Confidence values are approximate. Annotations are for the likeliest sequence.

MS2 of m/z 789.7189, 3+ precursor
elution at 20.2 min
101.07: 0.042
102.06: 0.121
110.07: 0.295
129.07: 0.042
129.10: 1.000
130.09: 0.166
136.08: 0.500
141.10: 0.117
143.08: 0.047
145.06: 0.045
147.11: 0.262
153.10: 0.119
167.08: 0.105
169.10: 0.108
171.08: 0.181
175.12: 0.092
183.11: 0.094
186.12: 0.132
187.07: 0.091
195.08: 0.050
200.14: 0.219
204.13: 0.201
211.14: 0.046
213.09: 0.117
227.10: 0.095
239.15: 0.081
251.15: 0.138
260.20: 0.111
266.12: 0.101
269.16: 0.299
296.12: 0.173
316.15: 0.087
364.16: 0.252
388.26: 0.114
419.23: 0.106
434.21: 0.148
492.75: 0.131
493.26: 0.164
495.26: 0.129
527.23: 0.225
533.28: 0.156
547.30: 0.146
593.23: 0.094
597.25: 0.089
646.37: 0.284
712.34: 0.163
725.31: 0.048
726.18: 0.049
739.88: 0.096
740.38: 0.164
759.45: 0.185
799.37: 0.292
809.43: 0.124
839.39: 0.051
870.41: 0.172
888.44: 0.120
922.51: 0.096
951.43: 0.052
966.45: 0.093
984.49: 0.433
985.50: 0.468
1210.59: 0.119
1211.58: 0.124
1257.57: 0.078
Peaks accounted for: y1 +K at 147.11, y2 +G at 204.13, y3 +C(cam) at 364.16, y4 +Y at 527.23, y6 +GK at 712.34, y7 +S at 799.37, y8 +A at 870.41, y12 at 1257.57, b2 +IP at 211.14, b4 +AH at 419.23, b5 +Q at 547.30, b6 +V at 646.37, b7 +L at 759.45, b8 +Y at 922.51, y1-H2O at 129.10, y1-NH3 at 130.09, y2-H2O at 186.12, y9-H2O at 966.45, int(PAHQ) at 434.21, int(PAHQV) at 533.28, immonium Q at 101.07, immonium E at 102.06, immonium H at 110.07, immonium Y at 136.08
Peptide: IPAHQVLYSTSGENASGKYC(cam)GK
How sure: very strong, 99%
Other contenders: none
Modifications: carbamidomethylation on C20
Calculated mass: 2366.1325 Da
Precursor mass error: +1.0 ppm
Share of listed intensity explained: 50%
Backbone bonds with an ion: 14 of 21
Species: Homo sapiens
Observed mass: 2366.135 Da
Order not fixed by the main ion series: I1-P2, A3-H4, S9-T10, S11-N14, G17-K18

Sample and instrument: The origin of the sample is Homo sapiens. Experimental condition: strain: HUVEC (primary human umbilical vein endothelial cells); material: endothelial cells; treatment: interleukin 1-beta; extract: cytoplasmic fraction; method: Q Exactive, data-dependent acquisition, label-free. Protease used: trypsin. Frag. method: HCD.